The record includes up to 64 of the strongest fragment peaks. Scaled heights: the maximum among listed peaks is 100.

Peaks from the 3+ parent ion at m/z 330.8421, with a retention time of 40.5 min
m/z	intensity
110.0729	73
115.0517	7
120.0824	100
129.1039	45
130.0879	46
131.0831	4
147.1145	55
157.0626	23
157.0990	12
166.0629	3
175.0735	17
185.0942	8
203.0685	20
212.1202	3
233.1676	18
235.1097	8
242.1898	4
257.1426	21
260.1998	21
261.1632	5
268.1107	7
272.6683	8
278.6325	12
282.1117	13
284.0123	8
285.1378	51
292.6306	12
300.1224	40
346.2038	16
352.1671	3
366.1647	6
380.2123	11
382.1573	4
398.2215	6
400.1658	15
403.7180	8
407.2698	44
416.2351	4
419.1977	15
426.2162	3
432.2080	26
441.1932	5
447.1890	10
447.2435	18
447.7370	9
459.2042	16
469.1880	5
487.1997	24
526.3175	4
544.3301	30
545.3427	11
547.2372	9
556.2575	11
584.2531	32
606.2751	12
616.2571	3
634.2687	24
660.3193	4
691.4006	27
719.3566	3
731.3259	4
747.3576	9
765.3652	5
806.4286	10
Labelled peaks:
147.1145 → y1
260.1998 → y2
407.2698 → y3
544.3301 → y4
272.6683 → y4++
691.4006 → y5
346.2038 → y5++
806.4286 → y6
403.7180 → y6++
185.0942 → b2
300.1224 → b3
447.1890 → b4
584.2531 → b5
292.6306 → b5++
731.3259 → b6
366.1647 → b6++
129.1039 → y1-H2O
130.0879 → y1-NH3
242.1898 → y2-H2O
526.3175 → y4-H2O
282.1117 → b3-H2O
157.0990 → a2
419.1977 → a4
556.2575 → a5
175.0735 → internal SD-CO
203.0685 → internal SD
233.1676 → internal FL-CO
257.1426 → internal FH-CO
261.1632 → internal FL
285.1378 → internal FH
398.2215 → internal HFL
400.1658 → internal DFH
432.2080 → internal FHF
487.1997 → internal SDFH
547.2372 → internal DFHF
110.0729 → H immonium
120.0824 → F immonium
Best match: PSDFHFLK (confidence 0.99)
Mods: none | Calculated monoisotopic mass: 989.4971 Da | Precursor mass error: +7.5 ppm | Bonds covered: 6 of 7 | From protein: Serine/threonine-protein kinase Sgk1 (SGK1, O00141) | Protein positions: 95-102 | Measured neutral mass: 989.504 Da

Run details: Organism(s): Homo sapiens. Proteins were cut into peptides with trypsin. The fragments were produced by HCD.